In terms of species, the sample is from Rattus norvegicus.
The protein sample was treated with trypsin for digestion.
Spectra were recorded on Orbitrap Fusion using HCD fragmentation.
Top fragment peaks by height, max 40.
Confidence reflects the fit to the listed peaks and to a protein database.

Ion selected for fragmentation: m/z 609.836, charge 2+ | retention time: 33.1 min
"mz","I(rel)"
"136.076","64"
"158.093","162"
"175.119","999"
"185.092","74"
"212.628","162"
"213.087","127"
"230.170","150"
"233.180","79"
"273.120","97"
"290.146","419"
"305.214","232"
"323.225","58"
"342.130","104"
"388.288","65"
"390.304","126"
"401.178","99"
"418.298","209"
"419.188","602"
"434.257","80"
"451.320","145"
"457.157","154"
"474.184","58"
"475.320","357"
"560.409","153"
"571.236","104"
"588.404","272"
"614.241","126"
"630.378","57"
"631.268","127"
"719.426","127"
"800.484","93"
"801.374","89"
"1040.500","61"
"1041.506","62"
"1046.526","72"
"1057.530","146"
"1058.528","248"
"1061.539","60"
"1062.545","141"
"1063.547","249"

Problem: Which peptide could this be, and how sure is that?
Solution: [TMTpro]-LGLPDEDR
Assignment confidence: confident, 99%

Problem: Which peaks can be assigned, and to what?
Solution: 175.119 -> y1+, 290.146 -> y2+, 419.188 -> y3+, 631.268 -> y5+, 801.374 -> y7+, 418.298 -> b1+, 475.320 -> b2+, 588.404 -> b3+, 800.484 -> b5+, 158.093 -> y1-NH3+, 273.120 -> y2-NH3+, 401.178 -> y3-H2O+, 614.241 -> y5-NH3+, 390.304 -> a1+, 560.409 -> a3+, 185.092 -> int. PD-CO, 213.087 -> int. PD, 342.130 -> int. PDE, 457.157 -> int. PDED, 305.214 -> whole tag

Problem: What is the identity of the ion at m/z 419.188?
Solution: The identity of the m/z 419.188 peak is y3+: the last 3 residues (EDR), charge 1+.

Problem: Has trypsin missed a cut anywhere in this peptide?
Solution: No missed sites.

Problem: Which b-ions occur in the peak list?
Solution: b1, b2, b3 and b5.